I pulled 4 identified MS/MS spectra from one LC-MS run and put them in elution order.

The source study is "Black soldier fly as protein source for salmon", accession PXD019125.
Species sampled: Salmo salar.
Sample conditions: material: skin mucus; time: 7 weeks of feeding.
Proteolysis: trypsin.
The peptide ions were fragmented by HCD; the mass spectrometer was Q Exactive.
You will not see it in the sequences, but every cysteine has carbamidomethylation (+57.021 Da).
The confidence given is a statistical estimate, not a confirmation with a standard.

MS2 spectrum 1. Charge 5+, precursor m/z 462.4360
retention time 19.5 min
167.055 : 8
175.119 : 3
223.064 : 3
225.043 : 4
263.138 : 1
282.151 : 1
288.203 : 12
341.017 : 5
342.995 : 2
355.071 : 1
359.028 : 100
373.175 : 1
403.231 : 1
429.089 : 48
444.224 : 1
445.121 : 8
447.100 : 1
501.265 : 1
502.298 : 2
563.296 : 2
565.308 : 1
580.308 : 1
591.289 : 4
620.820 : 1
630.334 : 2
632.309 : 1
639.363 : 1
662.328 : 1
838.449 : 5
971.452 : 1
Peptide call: FARSEASGSGVEYKAQHVDLR selected as M+1 - 90%
Labelled peaks: 288.203 y2; 838.449 y7; 591.289 b5; 175.119 y1; 502.298 y4; 563.296 a5; 662.328 b6; 565.308 y9(2+); 403.231 y3; 639.363 y5; 620.820 y10-18(2+); 501.265 y13(3+)

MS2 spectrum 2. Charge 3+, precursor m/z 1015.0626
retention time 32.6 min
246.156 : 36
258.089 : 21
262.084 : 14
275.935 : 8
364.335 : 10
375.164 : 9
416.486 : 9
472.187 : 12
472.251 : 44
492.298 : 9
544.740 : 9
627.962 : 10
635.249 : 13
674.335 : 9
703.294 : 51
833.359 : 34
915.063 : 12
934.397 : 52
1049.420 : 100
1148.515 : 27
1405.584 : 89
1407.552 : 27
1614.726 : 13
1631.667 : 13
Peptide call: TCPYNM(+15.99)EYQECGSPCVDTCSNPEAR selected as M+2 - 85%
Labelled peaks: 1049.420 y9; 1405.584 y12; 934.397 y8; 703.294 y12(2+); 472.251 y4; 246.156 y2; 833.359 y7; 1148.515 y10; 258.089 internal CP; 262.084 b2; 472.187 internal PCVD; 375.164 internal PYN

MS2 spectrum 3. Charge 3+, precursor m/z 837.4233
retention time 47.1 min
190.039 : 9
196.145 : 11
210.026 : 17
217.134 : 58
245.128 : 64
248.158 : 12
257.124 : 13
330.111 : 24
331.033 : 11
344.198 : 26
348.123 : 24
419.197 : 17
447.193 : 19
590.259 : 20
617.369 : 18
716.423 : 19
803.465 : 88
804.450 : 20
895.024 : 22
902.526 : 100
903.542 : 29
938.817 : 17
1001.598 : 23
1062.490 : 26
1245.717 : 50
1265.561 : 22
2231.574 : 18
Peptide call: MSEVVEKDGSMAPFVVSVQQLTK selected as M+1 - 90%
Labelled peaks: 902.526 y8; 803.465 y7; 245.128 internal PF; 217.134 internal PF-28; 1245.717 y11; 1062.490 b10; 344.198 internal PFV; 348.123 b3; 330.111 b3-18; 1001.598 y9; 716.423 y6; 447.193 b4; 617.369 y5; 419.197 a4; 257.124 internal QQ; 248.158 y2

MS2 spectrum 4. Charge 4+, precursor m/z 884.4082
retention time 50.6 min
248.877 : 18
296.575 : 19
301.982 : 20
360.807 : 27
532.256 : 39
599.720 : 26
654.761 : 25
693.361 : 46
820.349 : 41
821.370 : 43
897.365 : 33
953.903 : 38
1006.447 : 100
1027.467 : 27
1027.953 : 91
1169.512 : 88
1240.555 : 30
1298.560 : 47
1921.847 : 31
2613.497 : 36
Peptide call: LKQGHEPPTFTGWFLGWDHEYWSSNPMER selected as M+2 - 90%
Labelled peaks: 1006.447 y8; 1169.512 y9; 1298.560 y10; 693.361 b6; 820.349 y7; 532.256 y4; 953.903 y15(2+); 897.365 y14(2+); 1027.467 y16(2+)